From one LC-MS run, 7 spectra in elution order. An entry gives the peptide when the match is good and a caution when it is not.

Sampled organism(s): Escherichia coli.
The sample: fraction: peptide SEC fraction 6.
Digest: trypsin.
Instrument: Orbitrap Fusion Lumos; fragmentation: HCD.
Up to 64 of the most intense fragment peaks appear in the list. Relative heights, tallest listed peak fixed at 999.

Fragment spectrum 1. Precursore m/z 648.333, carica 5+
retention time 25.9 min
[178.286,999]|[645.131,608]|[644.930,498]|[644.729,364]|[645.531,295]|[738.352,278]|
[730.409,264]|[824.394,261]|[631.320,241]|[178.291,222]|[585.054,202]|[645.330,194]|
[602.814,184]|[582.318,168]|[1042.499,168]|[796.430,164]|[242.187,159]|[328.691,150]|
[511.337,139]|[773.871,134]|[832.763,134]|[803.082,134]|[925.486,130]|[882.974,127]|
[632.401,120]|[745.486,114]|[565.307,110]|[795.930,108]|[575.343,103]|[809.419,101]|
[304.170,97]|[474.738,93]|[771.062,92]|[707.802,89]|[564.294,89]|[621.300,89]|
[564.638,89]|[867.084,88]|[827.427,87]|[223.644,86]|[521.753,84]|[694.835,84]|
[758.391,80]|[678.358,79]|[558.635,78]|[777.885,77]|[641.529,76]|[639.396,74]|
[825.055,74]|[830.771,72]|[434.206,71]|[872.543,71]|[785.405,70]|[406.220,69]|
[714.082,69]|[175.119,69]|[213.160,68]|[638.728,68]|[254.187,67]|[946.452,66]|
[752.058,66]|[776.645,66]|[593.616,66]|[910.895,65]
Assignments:
  1042.499 y9
  521.753 y9 2+
  621.300 y11 2+ +QA
  694.835 y12 2+ +F
  738.352 y13 2+ +S
  773.871 y14 2+ +A
  824.394 y15 2+ +T
  593.616 y16 3+ +M
  867.084 y23 3+
  511.337 b5
  639.396 b6 +Q
  575.343 b11 2+
  730.409 b13 2+ +FY
  795.930 b14 2+ +M
  564.638 b15 3+ +T
  925.486 b17 2+ +AS
  644.729 parent-H2O 5+
  644.930 parent-NH3 5+
  434.206 ASFQ internal
  645.131 parent-NH3 5+ isotope
  645.330 parent-NH3 5+ 2nd isotope
  645.531 parent-NH3 5+ 3rd isotope
  796.430 b14 2+ isotope
Peptide call: RVAAIQN[Deamidated]GKPIFYMTASFQAPEAGFEHQK
How sure: 85%
Close rivals: none found
Modifications: deamidation on N7
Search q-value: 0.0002

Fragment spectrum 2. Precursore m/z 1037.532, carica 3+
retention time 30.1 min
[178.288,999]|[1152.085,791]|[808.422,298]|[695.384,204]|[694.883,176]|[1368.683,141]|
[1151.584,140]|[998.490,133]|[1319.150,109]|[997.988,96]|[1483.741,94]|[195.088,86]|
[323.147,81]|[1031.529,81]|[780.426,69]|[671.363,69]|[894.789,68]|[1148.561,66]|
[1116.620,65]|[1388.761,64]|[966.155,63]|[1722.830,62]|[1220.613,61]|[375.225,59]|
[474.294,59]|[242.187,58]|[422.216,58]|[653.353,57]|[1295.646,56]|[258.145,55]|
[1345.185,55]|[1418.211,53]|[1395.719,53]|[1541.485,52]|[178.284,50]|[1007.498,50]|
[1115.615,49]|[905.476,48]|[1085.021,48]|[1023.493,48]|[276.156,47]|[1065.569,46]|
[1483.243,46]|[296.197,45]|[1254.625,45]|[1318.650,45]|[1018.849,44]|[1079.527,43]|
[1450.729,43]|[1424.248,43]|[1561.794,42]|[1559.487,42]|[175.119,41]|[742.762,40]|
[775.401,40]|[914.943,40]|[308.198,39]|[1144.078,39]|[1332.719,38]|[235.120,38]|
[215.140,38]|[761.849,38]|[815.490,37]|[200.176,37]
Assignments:
  276.156 y2 +EK
  375.225 y3 +V
  474.294 y4 +V
  815.490 y7 +LVE
  1388.761 y12
  694.883 y12 2+
  997.988 y17 2+
  1151.584 y20 2+ +PPI
  215.140 b2 +LT
  671.363 b6
  808.422 b7 +H
  905.476 b8 +P
  1115.615 b10 +PI
  1561.794 b14
  1318.650 b23 2+
  258.145 y2-H2O
  296.197 b3-H2O
  653.353 b6-H2O
  780.426 a7
  1031.529 parent-NH3 3+
  308.198 PPI internal
  695.384 y12 2+ isotope
  998.490 y17 2+ isotope
  1116.620 b10 isotope
  1152.085 y20 2+ isotope
  1319.150 b23 2+ isotope
Peptide call: LTVDELHPPIPGYEC[Carbamidomethyl]PPNHQLVEVVEK picked at isotope +1
How sure: 75%
Close rivals: LTVDELHPPIPGYEC[Carbamidomethyl]PPN[Deamidated]HQLVEVVEK (prob. 5%)
The 1 Da shift has two readings: isotope or deamidation.

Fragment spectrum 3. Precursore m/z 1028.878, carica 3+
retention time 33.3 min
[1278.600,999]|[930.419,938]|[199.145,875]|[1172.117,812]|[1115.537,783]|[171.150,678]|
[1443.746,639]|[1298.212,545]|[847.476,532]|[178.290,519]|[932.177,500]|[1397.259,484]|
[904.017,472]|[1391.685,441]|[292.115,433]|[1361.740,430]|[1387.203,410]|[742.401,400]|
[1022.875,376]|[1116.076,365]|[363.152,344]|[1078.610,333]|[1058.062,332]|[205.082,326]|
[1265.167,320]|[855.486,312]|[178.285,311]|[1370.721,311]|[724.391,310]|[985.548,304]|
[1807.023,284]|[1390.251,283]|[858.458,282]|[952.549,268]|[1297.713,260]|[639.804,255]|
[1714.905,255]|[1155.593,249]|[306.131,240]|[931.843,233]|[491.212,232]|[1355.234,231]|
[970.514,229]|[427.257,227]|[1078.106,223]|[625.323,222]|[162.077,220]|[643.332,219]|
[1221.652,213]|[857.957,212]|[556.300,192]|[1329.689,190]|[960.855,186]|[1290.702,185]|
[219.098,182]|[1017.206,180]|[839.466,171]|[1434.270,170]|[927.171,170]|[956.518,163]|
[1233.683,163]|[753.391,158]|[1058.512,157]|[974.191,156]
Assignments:
  205.082 y2 +GE
  292.115 y3 +S
  363.152 y4 +A
  491.212 y5 +Q
  930.419 y9
  1058.512 y10 +K
  1115.537 y11 +G
  1278.600 y12 +Y
  639.804 y12 2+
  1391.685 y13 +I
  1714.905 y16 +PLL
  857.957 y16 2+
  1058.062 y20 2+
  1172.117 y22 2+ +ID
  1221.652 y23 2+ +V
  1265.167 y24 2+ +S
  1329.689 y25 2+ +E
  1387.203 y26 2+ +D
  1443.746 y27 2+ +I
  199.145 b2 +VV
  427.257 b4 +ID
  556.300 b5 +E
  643.332 b6 +S
  742.401 b7 +V
  855.486 b8 +I
  970.514 b9 +D
  1155.593 b11 +GQ
  1370.721 b13 +SK
  847.476 b16 2+ +PLL
  1807.023 b17 +I
  904.017 b17 2+
  985.548 b18 2+ +Y
  1078.106 b20 2+ +GK
  1233.683 b23 2+ +PE[Methyl]A
  1297.713 b24 2+ +Q
  1361.740 b25 2+ +Q
  1397.259 b26 2+ +A
  956.518 y18-H2O 2+
  625.323 b6-H2O
  724.391 b7-H2O
  171.150 a2
  1022.875 parent-H2O 3+
  858.458 y16 2+ isotope
  1078.610 b20 2+ isotope
  1298.212 b24 2+ isotope
Peptide call: VVIDESVIDGQSKPLLIYGKPE[Methyl]AQQASGE
How sure: 85%
Close rivals: none found
Modifications: methylation on E22
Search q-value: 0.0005

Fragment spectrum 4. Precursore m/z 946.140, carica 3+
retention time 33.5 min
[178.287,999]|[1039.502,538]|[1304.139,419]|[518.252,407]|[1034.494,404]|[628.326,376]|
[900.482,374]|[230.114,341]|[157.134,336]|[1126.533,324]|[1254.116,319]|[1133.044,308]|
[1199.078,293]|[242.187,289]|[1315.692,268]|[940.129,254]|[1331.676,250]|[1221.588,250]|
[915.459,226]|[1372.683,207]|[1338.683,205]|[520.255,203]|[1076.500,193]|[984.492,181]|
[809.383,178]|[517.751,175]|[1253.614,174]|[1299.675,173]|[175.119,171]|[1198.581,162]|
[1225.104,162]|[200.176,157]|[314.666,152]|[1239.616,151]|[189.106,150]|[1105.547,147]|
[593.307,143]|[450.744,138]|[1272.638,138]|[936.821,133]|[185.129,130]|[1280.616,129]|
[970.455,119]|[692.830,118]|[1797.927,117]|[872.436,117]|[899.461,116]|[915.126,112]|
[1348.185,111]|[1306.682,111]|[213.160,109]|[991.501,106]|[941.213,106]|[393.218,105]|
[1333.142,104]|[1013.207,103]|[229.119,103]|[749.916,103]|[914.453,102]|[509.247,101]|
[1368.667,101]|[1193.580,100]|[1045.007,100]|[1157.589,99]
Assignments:
  175.119 y1 +R
  628.326 y5
  314.666 y5 2+
  1039.502 y9
  520.255 y9 2+
  1126.533 y10 +S
  1239.616 y11 +I
  1368.667 y12 +E
  914.453 b8
  1797.927 b17
  899.461 b17 2+
  1253.614 y23-NH3 2+
  1193.580 b23-NH3 2+
  1254.116 y23-NH3 2+ isotope
Peptide call: EALEKAEE[Methyl]AGVDLVEISPNAEPPVC[Carbamidomethyl]R
How sure: 10%
Close rivals: EALEKAE[Methyl]EAGVDLVEISPNAEPPVC[Carbamidomethyl]R (prob. 10%); E[Methyl]ALEKAEEAGVDLVEISPNAEPPVC[Carbamidomethyl]R (prob. 10%); EALE[Methyl]KAEEAGVDLVEISPNAEPPVC[Carbamidomethyl]R (prob. 10%)
Too few site-determining ions to place the modification firmly.

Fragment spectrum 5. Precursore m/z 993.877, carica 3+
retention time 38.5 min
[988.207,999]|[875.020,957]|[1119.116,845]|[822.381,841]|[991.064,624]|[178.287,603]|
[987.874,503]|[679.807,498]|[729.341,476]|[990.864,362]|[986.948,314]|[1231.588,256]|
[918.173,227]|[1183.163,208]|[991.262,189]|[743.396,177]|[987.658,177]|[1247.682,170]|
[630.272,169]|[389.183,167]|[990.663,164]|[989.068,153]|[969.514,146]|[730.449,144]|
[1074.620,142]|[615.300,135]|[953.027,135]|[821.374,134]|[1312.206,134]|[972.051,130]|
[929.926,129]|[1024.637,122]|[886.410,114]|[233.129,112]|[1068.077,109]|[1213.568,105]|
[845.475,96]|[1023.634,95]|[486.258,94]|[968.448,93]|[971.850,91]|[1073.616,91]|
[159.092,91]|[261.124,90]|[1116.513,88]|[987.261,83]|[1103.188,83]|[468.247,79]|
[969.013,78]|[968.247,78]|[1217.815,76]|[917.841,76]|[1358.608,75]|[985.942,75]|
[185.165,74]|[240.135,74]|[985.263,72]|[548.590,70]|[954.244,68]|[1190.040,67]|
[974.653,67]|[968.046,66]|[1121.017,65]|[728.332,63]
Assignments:
  730.449 y6
  845.475 y7 +D
  875.020 y15 2+
  1119.116 y19 2+
  1183.163 y20 2+ +K
  1247.682 y21 2+ +E
  1312.206 y22 2+ +E
  917.841 y23 3+ +K
  486.258 b4
  615.300 b5 +E
  743.396 b6 +K
  1231.588 b10
  1068.077 b18 2+
  468.247 b4-H2O
  1213.568 b10-H2O
  987.874 parent-H2O 3+
  988.207 parent-NH3 3+
  918.173 y23 3+ isotope
Peptide call: EVKEEKPEFDPILLRPVDDLELTVR
How sure: 90%
Close rivals: none found
Modifications: none
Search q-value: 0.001

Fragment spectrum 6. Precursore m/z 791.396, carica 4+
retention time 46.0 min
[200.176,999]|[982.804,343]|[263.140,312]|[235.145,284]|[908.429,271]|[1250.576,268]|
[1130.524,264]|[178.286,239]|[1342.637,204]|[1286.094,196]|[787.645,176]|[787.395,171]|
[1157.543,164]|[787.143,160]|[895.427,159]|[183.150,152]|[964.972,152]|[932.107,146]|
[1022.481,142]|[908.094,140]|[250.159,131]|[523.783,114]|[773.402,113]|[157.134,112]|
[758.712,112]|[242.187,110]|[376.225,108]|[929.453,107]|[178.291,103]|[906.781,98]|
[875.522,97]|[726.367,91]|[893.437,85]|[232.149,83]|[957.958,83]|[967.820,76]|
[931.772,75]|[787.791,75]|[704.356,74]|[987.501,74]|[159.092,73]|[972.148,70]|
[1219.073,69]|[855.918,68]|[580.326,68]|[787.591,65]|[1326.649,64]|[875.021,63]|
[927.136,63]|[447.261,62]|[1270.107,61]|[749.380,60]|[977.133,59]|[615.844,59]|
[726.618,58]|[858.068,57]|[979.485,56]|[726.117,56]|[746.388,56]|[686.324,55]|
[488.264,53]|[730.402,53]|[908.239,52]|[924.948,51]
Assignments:
  855.918 y14 2+
  929.453 y15 2+ +F
  964.972 y16 2+ +A
  1022.481 b19 2+
  787.395 b8-NH3
Peptide call: DGKYVLAGEGNKAFTSEEFTHFLEELTK picked at isotope +2
How sure: 55%
Close rivals: DGKYVLAGEGN[Deamidated]KAFTSEEFTHFLEELTK picked at isotope +1 (prob. 5%)
The 1 Da shift has two readings: isotope or deamidation.

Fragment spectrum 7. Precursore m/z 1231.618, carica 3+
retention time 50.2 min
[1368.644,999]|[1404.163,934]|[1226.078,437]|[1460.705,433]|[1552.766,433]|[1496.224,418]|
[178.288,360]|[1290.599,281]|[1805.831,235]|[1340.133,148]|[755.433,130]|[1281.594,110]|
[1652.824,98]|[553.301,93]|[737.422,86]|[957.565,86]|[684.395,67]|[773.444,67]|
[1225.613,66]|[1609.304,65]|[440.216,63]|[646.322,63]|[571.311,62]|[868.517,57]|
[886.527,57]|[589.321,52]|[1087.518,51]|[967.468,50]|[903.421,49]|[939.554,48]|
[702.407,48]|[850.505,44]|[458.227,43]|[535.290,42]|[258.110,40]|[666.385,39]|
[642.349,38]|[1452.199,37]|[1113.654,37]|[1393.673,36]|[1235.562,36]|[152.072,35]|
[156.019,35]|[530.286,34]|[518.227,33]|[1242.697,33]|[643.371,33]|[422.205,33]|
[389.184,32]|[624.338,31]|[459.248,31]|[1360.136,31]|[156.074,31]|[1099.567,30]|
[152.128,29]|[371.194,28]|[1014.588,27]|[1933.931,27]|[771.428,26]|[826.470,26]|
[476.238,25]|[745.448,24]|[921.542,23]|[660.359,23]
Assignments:
  459.248 y3 +HFR
  530.286 y4 +A
  643.371 y5 +L
  771.428 y6 +Q
  1099.567 y9 +NE[Methyl]A
  1393.673 y11 +YM
  1805.831 y15
  903.421 y15 2+
  1933.931 y16 +K
  967.468 y16 2+
  1226.078 y20 2+
  1290.599 y21 2+ +E
  1340.133 y22 2+ +V
  1368.644 y23 2+ +G
  1404.163 y24 2+ +A
  1460.705 y25 2+ +I
  1496.224 y26 2+ +A
  1552.766 y27 2+ +L
  1609.304 y28 2+ +I
  1652.824 y29 2+ +S
  476.238 b5
  589.321 b6 +I
  702.407 b7 +L
  773.444 b8 +A
  886.527 b9 +I
  957.565 b10 +A
  1014.588 b11 +G
  1113.654 b12 +V
  1242.697 b13 +E
  1281.594 y21-H2O 2+
  1360.136 y23-NH3 2+
  1452.199 y25-NH3 2+
  258.110 b3-H2O
  371.194 b4-H2O
  458.227 b5-H2O
  571.311 b6-H2O
  684.395 b7-H2O
  755.433 b8-H2O
  868.517 b9-H2O
  939.554 b10-H2O
  745.448 a8
  1225.613 parent-H2O 3+
  389.184 PYQ internal
  518.227 EPYQ internal
  646.322 PYQEK internal
Peptide call: TSSLSILAIAGVEPYQEKPGEEYMNE[Methyl]AQLAHFR
How sure: 85%
Close rivals: none found
Modifications: methylation on E26
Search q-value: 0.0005